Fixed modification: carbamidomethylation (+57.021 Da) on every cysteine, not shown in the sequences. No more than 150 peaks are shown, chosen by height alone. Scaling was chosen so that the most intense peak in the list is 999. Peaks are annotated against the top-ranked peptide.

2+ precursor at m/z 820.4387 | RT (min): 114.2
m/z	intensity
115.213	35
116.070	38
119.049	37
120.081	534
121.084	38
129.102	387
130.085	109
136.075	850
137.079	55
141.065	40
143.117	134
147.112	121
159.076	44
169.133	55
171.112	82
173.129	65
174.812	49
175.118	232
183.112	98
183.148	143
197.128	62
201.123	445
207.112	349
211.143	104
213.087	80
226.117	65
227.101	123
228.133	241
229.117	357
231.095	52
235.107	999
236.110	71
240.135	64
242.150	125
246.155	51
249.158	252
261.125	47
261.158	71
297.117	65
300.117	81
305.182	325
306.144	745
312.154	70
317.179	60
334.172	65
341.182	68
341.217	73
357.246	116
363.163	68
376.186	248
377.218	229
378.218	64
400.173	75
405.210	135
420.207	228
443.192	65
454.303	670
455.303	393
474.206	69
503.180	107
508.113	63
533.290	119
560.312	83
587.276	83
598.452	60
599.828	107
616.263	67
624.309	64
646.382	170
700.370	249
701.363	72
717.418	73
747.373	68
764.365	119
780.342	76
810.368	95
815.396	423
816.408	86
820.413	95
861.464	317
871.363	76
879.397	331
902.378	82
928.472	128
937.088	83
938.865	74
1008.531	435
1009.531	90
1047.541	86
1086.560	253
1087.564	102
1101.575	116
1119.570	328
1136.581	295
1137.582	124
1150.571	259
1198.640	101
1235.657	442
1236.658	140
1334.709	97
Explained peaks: 147.112 y1, 305.182 y3, 420.207 y4, 533.290 y5, 646.382 y6, 861.464 y8, 1008.531 y9, 1136.581 y10, 1235.657 y11, 1334.709 y12, 235.107 b2, 306.144 b3, 405.210 b4, 129.102 y1-18, 130.085 y1-17, 1119.570 y10-17, 207.112 a2, 377.218 a4, 141.065 internal GT-18, 143.117 internal AV-28, 159.076 internal GT, 171.112 internal AV, 201.123 internal IN[+0.9840]-28, 228.133 internal VQ, 229.117 internal IN[+0.9840], 242.150 internal QI, 341.217 internal AAVV, 363.163 internal QFS, 120.081 immonium F, 136.075 immonium Y, 121.084 immonium F isotope, 137.079 immonium Y isotope, 236.110 b2 isotope, 378.218 a4 isotope, 1009.531 y9 isotope, 1137.582 y10 isotope, 1236.658 y11 isotope
Peptide: YAAVVQFSQIIN[+0.9840]GTK, high, 99%
PTMs: deamidation on N12 | Precursor mass error: +0.7 ppm | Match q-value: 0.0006 | Order not fixed by the main ion series: Y1-A2, S8-Q9, G13-T14

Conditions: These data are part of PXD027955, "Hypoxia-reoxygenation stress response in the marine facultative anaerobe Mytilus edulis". Species of origin: Mytilus edulis. Conditions of this sample: material: digestive gland mitochondria; extract: phosphoprotein enrichment; treatment: hypoxia-reoxygenation (10 min anoxia, 15 min reoxygenation). Enzyme used for proteolysis: trypsin. Tandem mass spectra were obtained on Q Exactive.